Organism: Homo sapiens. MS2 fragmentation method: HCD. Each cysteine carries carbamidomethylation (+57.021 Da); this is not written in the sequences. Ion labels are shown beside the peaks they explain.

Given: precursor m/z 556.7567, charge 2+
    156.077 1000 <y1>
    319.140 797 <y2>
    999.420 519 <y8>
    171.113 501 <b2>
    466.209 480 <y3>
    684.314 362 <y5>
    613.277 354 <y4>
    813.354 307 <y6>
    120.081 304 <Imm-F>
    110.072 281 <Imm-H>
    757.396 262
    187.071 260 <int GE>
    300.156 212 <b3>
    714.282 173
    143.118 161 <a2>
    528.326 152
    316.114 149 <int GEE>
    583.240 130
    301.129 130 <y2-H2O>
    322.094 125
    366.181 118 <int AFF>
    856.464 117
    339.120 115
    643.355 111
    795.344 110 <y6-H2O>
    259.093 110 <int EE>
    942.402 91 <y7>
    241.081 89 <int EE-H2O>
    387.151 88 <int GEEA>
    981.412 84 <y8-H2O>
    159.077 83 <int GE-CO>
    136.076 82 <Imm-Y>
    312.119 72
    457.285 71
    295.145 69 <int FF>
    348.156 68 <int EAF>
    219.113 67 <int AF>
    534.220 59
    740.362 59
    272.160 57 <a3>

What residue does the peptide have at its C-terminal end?
H = histidine.

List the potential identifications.
LGEEAFFYH - high, 99%

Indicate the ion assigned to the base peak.
Ion: y1. m/z: 156.077. Corresponds to the last residue (H), charge 1+.

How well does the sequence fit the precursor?
The theoretical value, m/z 556.7560, yields a relative error of +1.2 ppm.

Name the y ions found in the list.
y1, y2, y3, y4, y5, y6, y7 and y8.